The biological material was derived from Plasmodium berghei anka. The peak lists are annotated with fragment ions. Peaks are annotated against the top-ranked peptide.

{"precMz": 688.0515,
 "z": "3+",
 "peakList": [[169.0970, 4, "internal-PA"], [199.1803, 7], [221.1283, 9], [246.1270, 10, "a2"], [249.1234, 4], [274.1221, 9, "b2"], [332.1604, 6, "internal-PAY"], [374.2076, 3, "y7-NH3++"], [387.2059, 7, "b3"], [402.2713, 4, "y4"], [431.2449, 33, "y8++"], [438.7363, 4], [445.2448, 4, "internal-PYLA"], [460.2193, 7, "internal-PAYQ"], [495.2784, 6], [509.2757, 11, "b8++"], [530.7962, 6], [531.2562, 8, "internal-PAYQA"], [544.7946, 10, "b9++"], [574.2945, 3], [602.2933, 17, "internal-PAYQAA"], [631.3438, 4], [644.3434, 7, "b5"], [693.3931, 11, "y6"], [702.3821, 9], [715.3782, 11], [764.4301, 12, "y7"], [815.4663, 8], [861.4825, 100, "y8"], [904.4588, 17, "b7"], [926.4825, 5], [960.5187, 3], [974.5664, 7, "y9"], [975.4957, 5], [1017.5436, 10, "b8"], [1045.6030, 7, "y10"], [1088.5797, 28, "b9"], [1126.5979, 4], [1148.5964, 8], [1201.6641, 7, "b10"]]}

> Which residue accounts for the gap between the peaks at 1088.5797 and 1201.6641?
The residue matching the gap of 113.0844 is leucine or isoleucine (L/I), residue mass 113.0841.

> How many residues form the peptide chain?
Number of residues: 18.

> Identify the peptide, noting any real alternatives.
C(+57.02)LIKEPYLALPAYQAAIK
Estimated probability: 99%